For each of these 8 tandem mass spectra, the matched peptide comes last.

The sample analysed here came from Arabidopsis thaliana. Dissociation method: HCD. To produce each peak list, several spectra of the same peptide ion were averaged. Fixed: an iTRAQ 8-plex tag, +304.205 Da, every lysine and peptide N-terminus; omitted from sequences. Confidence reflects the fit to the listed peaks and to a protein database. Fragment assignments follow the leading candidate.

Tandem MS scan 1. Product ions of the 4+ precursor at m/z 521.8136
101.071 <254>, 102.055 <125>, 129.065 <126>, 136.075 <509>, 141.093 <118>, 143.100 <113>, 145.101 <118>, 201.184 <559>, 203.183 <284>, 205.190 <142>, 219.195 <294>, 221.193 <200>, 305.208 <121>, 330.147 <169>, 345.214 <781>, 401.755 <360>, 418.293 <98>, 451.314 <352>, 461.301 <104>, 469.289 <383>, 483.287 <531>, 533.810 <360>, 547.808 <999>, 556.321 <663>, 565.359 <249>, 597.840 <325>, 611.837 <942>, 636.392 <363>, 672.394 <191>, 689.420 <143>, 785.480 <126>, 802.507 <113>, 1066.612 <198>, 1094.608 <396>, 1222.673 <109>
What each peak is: 101.071 [imm(Q)]; 102.055 [imm(E)]; 136.075 [imm(Y)]; 305.208 [intact tag]; 345.214 [b3(2+)]; 401.755 [b4(2+)]; 418.293 [b1]; 451.314 [y1]; 483.287 [b5(2+)]; 547.808 [b6(2+)]; 556.321 [y11(3+)]; 565.359 [y2]; 611.837 [b7(2+)]; 636.392 [y3]; 672.394 [b3-NH3]; 689.420 [b3]; 785.480 [b4-NH3]; 802.507 [b4]; 1066.612 [a6]; 1094.608 [b6]; 1222.673 [b7]
Proposed sequence: IRDLYEQLIANK 99%
Backbone bonds with an ion: 9 of 11
From protein: Phosphoribulokinase, chloroplastic (At1g32060, P25697)

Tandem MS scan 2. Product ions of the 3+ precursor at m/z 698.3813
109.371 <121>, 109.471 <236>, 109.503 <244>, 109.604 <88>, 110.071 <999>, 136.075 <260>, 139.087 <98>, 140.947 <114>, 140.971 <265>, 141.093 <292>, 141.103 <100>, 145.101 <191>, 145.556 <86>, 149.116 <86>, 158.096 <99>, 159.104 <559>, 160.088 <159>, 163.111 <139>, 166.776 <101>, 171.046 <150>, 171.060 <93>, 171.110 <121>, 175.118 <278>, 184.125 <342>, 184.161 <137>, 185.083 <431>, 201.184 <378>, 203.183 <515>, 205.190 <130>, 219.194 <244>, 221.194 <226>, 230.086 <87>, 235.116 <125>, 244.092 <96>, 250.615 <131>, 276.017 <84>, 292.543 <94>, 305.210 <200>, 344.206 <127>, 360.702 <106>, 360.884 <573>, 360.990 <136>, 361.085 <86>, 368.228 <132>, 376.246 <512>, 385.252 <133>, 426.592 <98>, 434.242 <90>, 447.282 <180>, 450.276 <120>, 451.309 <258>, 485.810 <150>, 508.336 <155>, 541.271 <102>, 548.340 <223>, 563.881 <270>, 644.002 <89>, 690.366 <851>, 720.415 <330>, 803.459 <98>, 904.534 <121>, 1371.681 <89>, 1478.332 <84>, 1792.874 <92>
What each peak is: 110.071 [imm(H)]; 158.096 [y1-NH3]; 175.118 [y1]; 305.210 [intact tag]; 360.702 [y6(2+)]; 368.228 [y3-NH3]; 376.246 [b1]; 385.252 [y3]; 447.282 [b2]; 690.366 [b4]; 720.415 [y6]; 803.459 [b5]; 904.534 [y8]
Proposed sequence: AAQDIAN[Deamidated]AELAPTHPIR 99%
Backbone bonds with an ion: 8 of 16
From protein: 14-3-3-like protein GF14 phi (GRF4, P46077)

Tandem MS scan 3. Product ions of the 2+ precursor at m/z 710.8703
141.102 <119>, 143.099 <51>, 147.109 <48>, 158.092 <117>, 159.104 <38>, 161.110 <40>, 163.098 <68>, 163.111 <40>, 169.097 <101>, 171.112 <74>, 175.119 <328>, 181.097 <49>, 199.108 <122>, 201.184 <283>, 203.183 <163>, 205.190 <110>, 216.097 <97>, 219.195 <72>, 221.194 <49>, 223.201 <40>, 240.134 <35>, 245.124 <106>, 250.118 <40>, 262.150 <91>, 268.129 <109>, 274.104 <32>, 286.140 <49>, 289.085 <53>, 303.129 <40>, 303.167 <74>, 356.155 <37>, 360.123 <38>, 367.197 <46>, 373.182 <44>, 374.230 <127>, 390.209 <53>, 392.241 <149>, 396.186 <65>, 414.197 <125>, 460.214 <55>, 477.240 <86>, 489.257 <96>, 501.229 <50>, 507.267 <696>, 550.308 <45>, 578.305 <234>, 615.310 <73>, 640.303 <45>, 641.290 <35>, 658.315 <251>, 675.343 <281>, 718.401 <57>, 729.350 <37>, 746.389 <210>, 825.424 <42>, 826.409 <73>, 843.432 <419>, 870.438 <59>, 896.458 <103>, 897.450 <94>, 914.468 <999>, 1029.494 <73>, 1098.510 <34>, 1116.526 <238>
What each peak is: 141.102 [internal AP-CO]; 158.092 [y1-NH3]; 169.097 [internal AP]; 171.112 [internal PT-CO]; 175.119 [y1]; 181.097 [internal PT-H2O]; 199.108 [internal PT]; 216.097 [internal SQ]; 240.134 [internal APA]; 245.124 [y2-NH3]; 262.150 [y2]; 268.129 [internal PTS-H2O]; 286.140 [internal PTS]; 303.129 [internal SQS]; 367.197 [internal PAPT]; 373.182 [y3-NH3]; 390.209 [y3]; 392.241 [b1]; 414.197 [internal PTSQ]; 460.214 [y4-NH3]; 477.240 [y4]; 489.257 [b2-H2O]; 501.229 [internal PTSQS]; 507.267 [b2]; 550.308 [a3]; 578.305 [b3]; 658.315 [y6-NH3]; 675.343 [b4]; 718.401 [a5]; 729.350 [y7-NH3]; 746.389 [b5]; 825.424 [b6-H2O]; 826.409 [y8-NH3]; 843.432 [b6]; 896.458 [y9-H2O]; 897.450 [y9-NH3]; 914.468 [y9]; 1029.494 [y10]
Proposed sequence: SDAPAPTSQSR 99%
Backbone bonds with an ion: 10 of 10
From protein: Polyprotein of EF-Ts, chloroplastic (PETs, Q9SZD6)

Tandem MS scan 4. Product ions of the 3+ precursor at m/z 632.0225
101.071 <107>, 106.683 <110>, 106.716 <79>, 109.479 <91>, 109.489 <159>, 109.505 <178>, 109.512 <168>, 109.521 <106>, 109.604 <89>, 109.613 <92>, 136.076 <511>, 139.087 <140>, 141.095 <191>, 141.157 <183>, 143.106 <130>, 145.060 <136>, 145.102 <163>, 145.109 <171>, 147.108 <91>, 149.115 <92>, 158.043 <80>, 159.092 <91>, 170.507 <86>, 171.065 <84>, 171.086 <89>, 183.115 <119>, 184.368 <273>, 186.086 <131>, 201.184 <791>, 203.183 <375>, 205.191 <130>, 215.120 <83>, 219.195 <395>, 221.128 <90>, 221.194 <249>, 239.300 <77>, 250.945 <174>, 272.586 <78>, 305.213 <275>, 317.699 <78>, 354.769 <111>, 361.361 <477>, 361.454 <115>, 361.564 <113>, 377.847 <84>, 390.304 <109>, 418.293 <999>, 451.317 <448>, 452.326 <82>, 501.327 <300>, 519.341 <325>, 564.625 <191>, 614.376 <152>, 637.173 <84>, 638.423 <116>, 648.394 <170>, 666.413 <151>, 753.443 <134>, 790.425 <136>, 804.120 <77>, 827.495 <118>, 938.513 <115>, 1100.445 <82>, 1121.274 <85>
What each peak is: 101.071 [imm(Q)]; 136.076 [imm(Y)]; 305.213 [intact tag]; 390.304 [a1]; 418.293 [b1]; 451.317 [y1]; 452.326 [y1+i]; 501.327 [b2-H2O]; 519.341 [b2]; 614.376 [y2]; 638.423 [a3]; 648.394 [b3-H2O]; 666.413 [b3]; 753.443 [b4]; 938.513 [b6]
Proposed sequence: ITFSGQVENYK 99%
Backbone bonds with an ion: 7 of 10
From protein: GDSL esterase/lipase At1g29660 (At1g29660, Q9C7N5)

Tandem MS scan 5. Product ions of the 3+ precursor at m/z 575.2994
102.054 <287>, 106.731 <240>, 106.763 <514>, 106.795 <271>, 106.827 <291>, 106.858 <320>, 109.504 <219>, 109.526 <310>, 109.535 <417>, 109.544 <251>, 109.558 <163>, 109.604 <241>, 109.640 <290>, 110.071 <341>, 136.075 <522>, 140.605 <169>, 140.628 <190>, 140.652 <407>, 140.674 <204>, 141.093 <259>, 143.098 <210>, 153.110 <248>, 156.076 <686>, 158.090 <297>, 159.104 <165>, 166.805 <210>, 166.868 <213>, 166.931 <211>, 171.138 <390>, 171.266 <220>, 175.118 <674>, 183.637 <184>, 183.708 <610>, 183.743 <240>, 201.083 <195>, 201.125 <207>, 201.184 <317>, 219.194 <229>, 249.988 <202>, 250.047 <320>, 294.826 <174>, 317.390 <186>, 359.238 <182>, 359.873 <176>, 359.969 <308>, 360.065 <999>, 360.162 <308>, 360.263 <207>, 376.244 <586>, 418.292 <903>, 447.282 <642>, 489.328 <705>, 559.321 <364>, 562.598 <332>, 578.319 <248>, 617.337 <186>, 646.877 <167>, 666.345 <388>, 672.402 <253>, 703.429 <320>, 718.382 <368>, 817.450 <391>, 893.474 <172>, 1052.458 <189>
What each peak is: 102.054 [imm(E)]; 158.090 [y1-NH3]; 175.118 [y1]; 359.238 [y3]; 376.244 [b1]; 447.282 [b2]; 559.321 [y5]; 578.319 [b3]; 672.402 [y6]; 1052.458 [b7]
Proposed sequence: AAMTEEDLAELAR 99%
Backbone bonds with an ion: 7 of 12
From protein: Presequence protease 1, chloroplastic/mitochondrial (PREP1, Q9LJL3)

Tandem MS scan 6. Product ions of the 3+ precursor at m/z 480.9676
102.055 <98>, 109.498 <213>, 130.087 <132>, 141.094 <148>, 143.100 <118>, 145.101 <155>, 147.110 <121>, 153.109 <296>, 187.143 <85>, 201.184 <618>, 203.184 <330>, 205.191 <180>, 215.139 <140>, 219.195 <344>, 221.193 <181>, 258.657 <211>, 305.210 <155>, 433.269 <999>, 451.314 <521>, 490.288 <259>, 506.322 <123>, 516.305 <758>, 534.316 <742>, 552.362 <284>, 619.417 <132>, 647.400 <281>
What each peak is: 102.055 [imm(E)]; 187.143 [internal TL-CO]; 215.139 [internal TL]; 305.210 [intact tag]; 433.269 [b1]; 451.314 [y1]; 506.322 [a2]; 516.305 [b2-H2O]; 534.316 [b2]; 552.362 [y2]; 647.400 [b3]
Proposed sequence: QTLLETK 99%
Backbone bonds with an ion: 5 of 6
From protein: Photosystem II stability/assembly factor HCF136, chloroplastic (HCF136, O82660)

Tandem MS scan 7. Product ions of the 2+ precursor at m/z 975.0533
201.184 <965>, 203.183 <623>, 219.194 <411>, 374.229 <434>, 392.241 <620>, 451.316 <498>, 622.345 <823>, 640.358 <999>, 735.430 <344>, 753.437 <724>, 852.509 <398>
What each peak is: 392.241 [b1]; 451.316 [y1]; 622.345 [b3-H2O]; 640.358 [b3]; 735.430 [b4-H2O]; 753.437 [b4]; 852.509 [b5]
Proposed sequence: SFTLVFPESWK 99%
Backbone bonds with an ion: 5 of 10
From protein: Trigger factor-like protein TIG, Chloroplastic (TIG, Q8S9L5)

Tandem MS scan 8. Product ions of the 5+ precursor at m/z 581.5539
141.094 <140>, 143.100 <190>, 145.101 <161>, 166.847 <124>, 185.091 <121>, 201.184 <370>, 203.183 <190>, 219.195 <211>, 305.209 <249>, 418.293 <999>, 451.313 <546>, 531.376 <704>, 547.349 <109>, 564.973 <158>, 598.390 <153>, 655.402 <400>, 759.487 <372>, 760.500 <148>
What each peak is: 305.209 [intact tag]; 418.293 [b1]; 451.313 [y1]; 531.376 [b2]; 547.349 [internal NK]; 655.402 [y3]; 759.487 [b4]; 760.500 [b4+i]
Proposed sequence: ILIDVNKIDMATTVLGFK 90%
Backbone bonds with an ion: 5 of 17
From protein: Glycolate oxidase 2 (GLO2, Q9LRS0)